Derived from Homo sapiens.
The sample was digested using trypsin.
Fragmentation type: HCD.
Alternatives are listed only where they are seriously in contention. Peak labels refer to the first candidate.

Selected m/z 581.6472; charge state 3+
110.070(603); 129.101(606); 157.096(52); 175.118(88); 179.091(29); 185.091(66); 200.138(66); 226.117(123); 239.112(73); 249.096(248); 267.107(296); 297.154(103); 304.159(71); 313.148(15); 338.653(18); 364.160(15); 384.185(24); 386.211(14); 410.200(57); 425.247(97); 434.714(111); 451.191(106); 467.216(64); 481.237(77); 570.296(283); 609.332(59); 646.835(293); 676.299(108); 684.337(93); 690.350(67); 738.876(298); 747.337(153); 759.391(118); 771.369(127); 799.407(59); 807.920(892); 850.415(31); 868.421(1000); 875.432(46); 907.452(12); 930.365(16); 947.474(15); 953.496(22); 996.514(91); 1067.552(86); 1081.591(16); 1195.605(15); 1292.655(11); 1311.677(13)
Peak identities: 175.12 [y1 +R], 304.16 [y2 +E], 947.47 [y8], 759.39 [y13 2+], 807.92 [y14 2+ +P], 1081.59 [b10], 799.41 [y14-NH3 2+]
Rank 1: KPLTRAEVGEKTEER (fairly confident)
Modified residues: none
Theoretical neutral mass: 1741.9323 Da
Precursor mass error: -7.2 ppm
Matched intensity: 18%
Backbone bonds with an ion: 6 of 14
From protein: Lamina-associated polypeptide 2, isoforms beta/gamma (TMPO, P42167)
Protein positions: 324-338
Measured neutral mass: 1741.920 Da